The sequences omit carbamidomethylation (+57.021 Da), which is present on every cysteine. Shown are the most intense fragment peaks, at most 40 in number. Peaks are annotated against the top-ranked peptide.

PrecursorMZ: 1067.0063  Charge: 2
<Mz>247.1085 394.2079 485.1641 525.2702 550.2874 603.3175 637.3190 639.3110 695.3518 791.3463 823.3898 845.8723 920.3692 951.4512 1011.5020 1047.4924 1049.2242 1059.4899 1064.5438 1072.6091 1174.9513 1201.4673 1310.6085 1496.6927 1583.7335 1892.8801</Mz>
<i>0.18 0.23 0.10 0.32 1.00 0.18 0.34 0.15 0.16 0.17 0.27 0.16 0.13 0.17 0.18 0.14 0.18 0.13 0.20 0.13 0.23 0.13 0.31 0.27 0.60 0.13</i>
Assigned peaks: 550.2874: y5 | 637.3190: y6 +S | 823.3898: y7 +W | 951.4512: y8 +Q | 1310.6085: b10 | 1496.6927: b11 +W | 1583.7335: b12 +S
Ranking:
#1 RPYWTESYVQWSPLGTY	fairly high
Elemental formula: C102H137N23O28 | Monoisotopic mass: 2132.0003 Da | Mass error: -1.1 ppm | Matched intensity: 48% | Bond coverage: 4 of 16 | Order taken from the database: R1-V9, P13-Y17

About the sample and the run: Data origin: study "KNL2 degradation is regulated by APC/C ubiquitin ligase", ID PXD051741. Origin (species): Arabidopsis thaliana. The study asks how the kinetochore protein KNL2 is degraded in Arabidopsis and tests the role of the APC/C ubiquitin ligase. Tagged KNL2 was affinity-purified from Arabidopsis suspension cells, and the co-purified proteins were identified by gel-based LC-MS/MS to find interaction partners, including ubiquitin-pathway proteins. The sample: extract: IgG bead affinity purification, in-gel tryptic digest. Proteins were subjected to digestion with trypsin. Instrument used: maXis.